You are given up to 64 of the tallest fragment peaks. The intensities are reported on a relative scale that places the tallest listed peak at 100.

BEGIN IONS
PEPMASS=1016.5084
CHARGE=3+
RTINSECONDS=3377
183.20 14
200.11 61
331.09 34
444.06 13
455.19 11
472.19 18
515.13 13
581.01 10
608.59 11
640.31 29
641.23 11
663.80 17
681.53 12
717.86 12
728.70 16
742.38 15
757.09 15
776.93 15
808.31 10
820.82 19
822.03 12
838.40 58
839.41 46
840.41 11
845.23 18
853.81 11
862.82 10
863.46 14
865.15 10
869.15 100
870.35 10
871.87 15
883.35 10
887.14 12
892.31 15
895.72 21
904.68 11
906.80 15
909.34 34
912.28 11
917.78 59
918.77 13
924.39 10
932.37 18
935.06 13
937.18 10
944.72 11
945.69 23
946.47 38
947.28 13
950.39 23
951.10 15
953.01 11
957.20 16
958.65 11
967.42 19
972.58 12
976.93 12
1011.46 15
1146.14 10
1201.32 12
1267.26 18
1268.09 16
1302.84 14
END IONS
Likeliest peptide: AQMLANQSK[Carbamidomethyl]QGPPPSEKEC[Carbamidomethyl]APTPAPVTR
Conf.: medium
Measured neutral mass: 3046.503 Da
Assigned peaks: 869.15 is y16^2+, 200.11 is b2, 917.78 is y17^2+, 838.40 is y8, 946.47 is y18^2+, 909.34 is y9, 331.09 is b3, 640.31 is y6, 950.39 is y26^3+, 820.82 is y15^2+, 472.19 is y4, 1267.26 is y23^2+, 663.80 is y12^2+, 1011.46 is b9-H2O, 1302.84 is y24^2+, 444.06 is b4, 641.23 is y6 isotope, 455.19 is y4-NH3 or y9^2+, 1146.14 is y21^2+

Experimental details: For digestion, trypsin was used. Frag. method: HCD. MS2 resolution: low (0.5 m/z tolerance).